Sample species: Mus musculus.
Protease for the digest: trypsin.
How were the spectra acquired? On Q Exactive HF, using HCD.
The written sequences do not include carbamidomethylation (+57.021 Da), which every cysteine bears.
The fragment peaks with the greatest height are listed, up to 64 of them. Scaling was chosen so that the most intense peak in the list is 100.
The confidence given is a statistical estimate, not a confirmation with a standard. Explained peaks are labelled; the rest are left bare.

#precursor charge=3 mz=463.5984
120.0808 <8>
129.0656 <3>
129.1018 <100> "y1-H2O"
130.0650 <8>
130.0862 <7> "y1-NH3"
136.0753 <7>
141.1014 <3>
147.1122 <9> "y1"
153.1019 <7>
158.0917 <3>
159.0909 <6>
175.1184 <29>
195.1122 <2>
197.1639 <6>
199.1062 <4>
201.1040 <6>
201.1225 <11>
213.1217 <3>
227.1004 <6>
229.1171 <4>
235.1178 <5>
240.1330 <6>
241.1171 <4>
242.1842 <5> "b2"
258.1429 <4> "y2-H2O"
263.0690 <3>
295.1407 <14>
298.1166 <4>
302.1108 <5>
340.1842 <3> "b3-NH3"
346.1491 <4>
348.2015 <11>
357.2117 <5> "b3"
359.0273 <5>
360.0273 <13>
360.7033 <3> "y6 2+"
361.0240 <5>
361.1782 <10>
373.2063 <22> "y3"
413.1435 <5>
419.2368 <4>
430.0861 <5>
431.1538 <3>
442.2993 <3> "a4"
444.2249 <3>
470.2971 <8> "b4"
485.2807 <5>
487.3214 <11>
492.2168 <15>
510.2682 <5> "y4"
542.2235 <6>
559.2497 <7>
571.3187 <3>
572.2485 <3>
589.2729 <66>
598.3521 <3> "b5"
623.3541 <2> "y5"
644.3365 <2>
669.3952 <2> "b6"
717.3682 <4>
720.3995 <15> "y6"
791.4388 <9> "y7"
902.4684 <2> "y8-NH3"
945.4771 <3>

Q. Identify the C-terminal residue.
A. K, lysine.

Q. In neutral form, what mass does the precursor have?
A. Subtract 1.00728 from the m/z and multiply the result by 3: 1387.773 Da.

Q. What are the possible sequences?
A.
1. KLDIQAPLHPEK, 99%
Likely co-fragmented peptide: KEWDLKPMADR, charge 3, m/z 463.57; its peaks: y1 175.1184, b3 444.2249, b4 559.2497, y5 589.2729, y6 717.3682, y8 945.4771